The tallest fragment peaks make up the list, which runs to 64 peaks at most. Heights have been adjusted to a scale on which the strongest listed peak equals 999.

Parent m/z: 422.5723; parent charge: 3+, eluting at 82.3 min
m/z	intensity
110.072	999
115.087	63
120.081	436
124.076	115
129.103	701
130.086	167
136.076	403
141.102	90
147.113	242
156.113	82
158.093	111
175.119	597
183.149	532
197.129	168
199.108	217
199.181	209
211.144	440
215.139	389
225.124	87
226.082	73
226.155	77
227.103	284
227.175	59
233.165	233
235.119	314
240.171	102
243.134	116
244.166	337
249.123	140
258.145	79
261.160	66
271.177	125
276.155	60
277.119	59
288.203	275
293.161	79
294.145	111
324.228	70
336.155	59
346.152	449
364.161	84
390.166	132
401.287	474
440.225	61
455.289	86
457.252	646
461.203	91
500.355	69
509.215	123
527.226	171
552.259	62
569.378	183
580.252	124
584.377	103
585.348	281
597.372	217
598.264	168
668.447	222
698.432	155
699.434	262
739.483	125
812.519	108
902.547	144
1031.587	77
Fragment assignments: 175.119: y1; 288.203: y2; 401.287: y3; 500.355: y4; 569.378: y5; 668.447: y6; 739.483: y7; 902.547: y8; 1031.587: y9; 235.119: b2; 364.161: b3; 527.226: b4; 598.264: b5; 158.093: y1-NH3; 271.177: y2-NH3; 346.152: b3-H2O; 509.215: b4-H2O; 580.252: b5-H2O; 390.166: internal-PEY; 461.203: internal-PEYA; 110.072: imm(H); 136.076: imm(Y)
Assignment: HPEYAVS[Dehydrated]VLLR (prob. 0.90)
Mods: dehydration on S7
Molecular formula: C59H92N16O15
Calculated monoisotopic mass: 1264.6928 Da
Bond coverage: 9 of 10
Source protein: Albumin (ALB, P02769)
Residues: 361-371
Organism: Bos taurus
Precursor neutral mass: 1264.695 Da

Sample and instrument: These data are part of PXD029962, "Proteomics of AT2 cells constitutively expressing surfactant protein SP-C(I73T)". Organism of origin: Mus musculus. Experimental condition: strain: C57BL/6J; material: isolated lung alveolar type 2 cells; genotype: wild type (WT/CreERT). Protease for the digest: trypsin. Run on Q Exactive HF, fragmented with HCD.